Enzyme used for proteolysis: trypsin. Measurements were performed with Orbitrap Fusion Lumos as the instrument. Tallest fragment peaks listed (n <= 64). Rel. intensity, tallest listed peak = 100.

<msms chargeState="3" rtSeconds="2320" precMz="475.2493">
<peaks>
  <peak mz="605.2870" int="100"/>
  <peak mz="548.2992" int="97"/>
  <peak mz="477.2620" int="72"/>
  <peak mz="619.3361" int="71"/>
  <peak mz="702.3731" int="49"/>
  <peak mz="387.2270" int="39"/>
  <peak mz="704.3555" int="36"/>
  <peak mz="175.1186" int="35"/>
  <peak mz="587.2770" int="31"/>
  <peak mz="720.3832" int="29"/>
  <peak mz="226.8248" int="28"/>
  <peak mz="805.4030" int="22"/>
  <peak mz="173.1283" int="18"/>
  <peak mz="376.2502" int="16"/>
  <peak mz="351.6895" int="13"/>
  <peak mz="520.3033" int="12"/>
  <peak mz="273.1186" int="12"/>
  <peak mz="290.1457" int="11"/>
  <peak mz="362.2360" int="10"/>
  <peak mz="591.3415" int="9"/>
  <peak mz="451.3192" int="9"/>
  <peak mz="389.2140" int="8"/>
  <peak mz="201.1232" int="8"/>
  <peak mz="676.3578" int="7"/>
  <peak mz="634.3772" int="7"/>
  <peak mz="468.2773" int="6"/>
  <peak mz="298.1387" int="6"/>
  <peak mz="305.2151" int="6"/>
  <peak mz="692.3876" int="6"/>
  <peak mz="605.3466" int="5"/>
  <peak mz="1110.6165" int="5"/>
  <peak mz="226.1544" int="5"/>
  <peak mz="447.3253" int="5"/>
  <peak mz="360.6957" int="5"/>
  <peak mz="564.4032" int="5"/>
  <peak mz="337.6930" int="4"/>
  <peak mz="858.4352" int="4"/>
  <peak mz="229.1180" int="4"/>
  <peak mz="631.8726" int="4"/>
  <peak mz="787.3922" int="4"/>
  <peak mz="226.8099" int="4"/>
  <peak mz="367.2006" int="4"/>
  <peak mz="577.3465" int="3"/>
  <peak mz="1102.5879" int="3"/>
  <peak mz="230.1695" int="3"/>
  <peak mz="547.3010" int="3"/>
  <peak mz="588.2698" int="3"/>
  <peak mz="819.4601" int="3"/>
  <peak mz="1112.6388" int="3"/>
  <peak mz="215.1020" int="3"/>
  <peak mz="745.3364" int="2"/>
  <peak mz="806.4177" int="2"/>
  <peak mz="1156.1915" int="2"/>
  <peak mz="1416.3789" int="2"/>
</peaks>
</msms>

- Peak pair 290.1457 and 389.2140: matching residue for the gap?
  The step is 99.0683; valine (V) has residue mass 99.0684 and matches it.

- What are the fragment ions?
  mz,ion
175.12,y1
290.15,y2
389.21,y3
605.29,y5
704.36,y6
805.40,y7
362.24,b1
477.26,b2
548.30,b3
619.34,b4
720.38,b5
273.12,y2-NH3
587.28,y5-H2O
787.39,y7-H2O
858.44,y8-H2O
702.37,b5-H2O
520.30,a3
591.34,a4
692.39,a5
173.13,int(TV-CO)
201.12,int(TV)
215.10,int(VD)
229.12,int(VE)
305.22,tag ion

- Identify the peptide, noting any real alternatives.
  (tmtpro)-GDAATVESVDR, 99%

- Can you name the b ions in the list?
  b1, b2, b3, b4 and b5.

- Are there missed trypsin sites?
  None present.

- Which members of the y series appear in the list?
  y1, y2, y3, y5, y6 and y7.

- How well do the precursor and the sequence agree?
  The expected m/z is 475.2498, making the error -1.0 ppm.